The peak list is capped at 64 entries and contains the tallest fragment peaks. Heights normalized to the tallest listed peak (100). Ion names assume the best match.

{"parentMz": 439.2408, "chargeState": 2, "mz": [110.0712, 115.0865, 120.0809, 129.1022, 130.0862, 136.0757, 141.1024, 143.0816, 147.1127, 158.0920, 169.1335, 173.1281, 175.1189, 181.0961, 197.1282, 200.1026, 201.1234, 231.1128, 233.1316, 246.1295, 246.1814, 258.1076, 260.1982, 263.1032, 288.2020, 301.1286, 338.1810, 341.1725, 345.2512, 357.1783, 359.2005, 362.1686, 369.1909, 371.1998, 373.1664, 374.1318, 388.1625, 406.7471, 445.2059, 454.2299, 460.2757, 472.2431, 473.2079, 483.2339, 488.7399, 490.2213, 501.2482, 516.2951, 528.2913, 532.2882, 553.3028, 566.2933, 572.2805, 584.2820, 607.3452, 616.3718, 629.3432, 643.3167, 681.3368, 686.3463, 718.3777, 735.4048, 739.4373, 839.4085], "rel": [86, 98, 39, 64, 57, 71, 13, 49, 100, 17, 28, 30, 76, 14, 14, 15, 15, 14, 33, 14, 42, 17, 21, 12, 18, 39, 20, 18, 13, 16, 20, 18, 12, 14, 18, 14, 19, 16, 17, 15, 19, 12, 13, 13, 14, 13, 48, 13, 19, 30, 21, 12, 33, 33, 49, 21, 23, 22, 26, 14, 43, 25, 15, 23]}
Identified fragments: 115.0865 (a2) | 120.0809 (imm(F)) | 129.1022 (y1-H2O) | 130.0862 (y1-NH3) | 143.0816 (b2) | 147.1127 (y1) | 246.1814 (y2) | 345.2512 (y3) | 359.2005 (y6-H2O^2) | 362.1686 (int(FDV)) | 460.2757 (y4) | 607.3452 (y5) | 718.3777 (y6-NH3) | 735.4048 (y6)
Suggested sequence: AAQFDVVK [99%]
Matched intensity: 36% | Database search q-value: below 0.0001 | Protein match: DNA-directed RNA polymerase III subunit RPC2 (POLR3B, Q9NW08) | Residues: 397-404 | Protein's organism: Homo sapiens | Residues the ladder does not order: none

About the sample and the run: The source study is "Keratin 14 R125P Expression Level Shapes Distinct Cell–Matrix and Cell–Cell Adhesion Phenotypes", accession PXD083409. The sample originates from Homo sapiens. Proteins were digested with trypsin. The data come from Q Exactive HF.